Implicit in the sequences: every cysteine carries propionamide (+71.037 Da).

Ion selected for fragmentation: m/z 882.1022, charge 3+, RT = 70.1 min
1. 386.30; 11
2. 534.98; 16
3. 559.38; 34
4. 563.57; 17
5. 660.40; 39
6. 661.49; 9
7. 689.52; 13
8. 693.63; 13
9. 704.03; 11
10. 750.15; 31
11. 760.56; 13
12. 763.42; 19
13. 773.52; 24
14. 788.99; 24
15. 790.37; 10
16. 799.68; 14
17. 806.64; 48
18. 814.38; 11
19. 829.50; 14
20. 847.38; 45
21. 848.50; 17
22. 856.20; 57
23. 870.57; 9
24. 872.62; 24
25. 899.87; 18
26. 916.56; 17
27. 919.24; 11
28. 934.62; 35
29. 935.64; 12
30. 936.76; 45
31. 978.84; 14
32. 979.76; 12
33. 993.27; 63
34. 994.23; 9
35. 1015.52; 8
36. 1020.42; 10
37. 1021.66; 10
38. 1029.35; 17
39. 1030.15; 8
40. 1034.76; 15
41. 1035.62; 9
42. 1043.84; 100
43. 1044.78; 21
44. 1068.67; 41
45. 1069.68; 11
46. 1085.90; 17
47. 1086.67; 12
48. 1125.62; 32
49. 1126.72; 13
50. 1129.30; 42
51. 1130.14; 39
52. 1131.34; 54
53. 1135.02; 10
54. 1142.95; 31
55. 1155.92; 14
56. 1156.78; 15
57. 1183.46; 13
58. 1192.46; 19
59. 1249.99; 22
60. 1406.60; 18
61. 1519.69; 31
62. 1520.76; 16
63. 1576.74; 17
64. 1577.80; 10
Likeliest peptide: MGGISGPYPDSDTAGIGPVVLTPEWK (probable, 90%)
Chemical formula: C119H182N28O38S; Precursor error: -1.6 ppm; Bond coverage: 10 of 25; Precursor neutral mass: 2643.285 Da; Order not shown by the fragments: M1-Y8, P9-G15, P18-V19, P23-E24
Peak identities:
1. 386.30; 11 = unassigned
2. 534.98; 16 = y9 2+
3. 559.38; 34 = y4
4. 563.57; 17 = y10 2+
5. 660.40; 39 = y5
6. 661.49; 9 = y5 M+1
7. 689.52; 13 = unassigned
8. 693.63; 13 = unassigned
9. 704.03; 11 = b15 2+
10. 750.15; 31 = unassigned
11. 760.56; 13 = b16 2+
12. 763.42; 19 = b8
13. 773.52; 24 = y6
14. 788.99; 24 = b17 2+
15. 790.37; 10 = unassigned
16. 799.68; 14 = unassigned
17. 806.64; 48 = unassigned
18. 814.38; 11 = unassigned
19. 829.50; 14 = unassigned
20. 847.38; 45 = unassigned
21. 848.50; 17 = unassigned
22. 856.20; 57 = unassigned
23. 870.57; 9 = unassigned
24. 872.62; 24 = y7
25. 899.87; 18 = unassigned
26. 916.56; 17 = unassigned
27. 919.24; 11 = unassigned
28. 934.62; 35 = unassigned
29. 935.64; 12 = unassigned
30. 936.76; 45 = b20 2+
31. 978.84; 14 = unassigned
32. 979.76; 12 = unassigned
33. 993.27; 63 = b21 2+
34. 994.23; 9 = unassigned
35. 1015.52; 8 = unassigned
36. 1020.42; 10 = unassigned
37. 1021.66; 10 = unassigned
38. 1029.35; 17 = unassigned
39. 1030.15; 8 = unassigned
40. 1034.76; 15 = b22-H2O 2+
41. 1035.62; 9 = unassigned
42. 1043.84; 100 = b22 2+
43. 1044.78; 21 = unassigned
44. 1068.67; 41 = y9
45. 1069.68; 11 = y9 M+1
46. 1085.90; 17 = unassigned
47. 1086.67; 12 = unassigned
48. 1125.62; 32 = y10
49. 1126.72; 13 = y10 M+1
50. 1129.30; 42 = unassigned
51. 1130.14; 39 = unassigned
52. 1131.34; 54 = unassigned
53. 1135.02; 10 = unassigned
54. 1142.95; 31 = unassigned
55. 1155.92; 14 = unassigned
56. 1156.78; 15 = b24 2+
57. 1183.46; 13 = unassigned
58. 1192.46; 19 = unassigned
59. 1249.99; 22 = b25 2+
60. 1406.60; 18 = b15
61. 1519.69; 31 = b16
62. 1520.76; 16 = b16 M+1
63. 1576.74; 17 = b17
64. 1577.80; 10 = b17 M+1

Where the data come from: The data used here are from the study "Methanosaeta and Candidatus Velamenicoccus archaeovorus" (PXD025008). Proteolysis: trypsin. Precursors were fragmented using CID; instrument: LTQ Orbitrap Velos. Fragment tolerance: 0.5 m/z.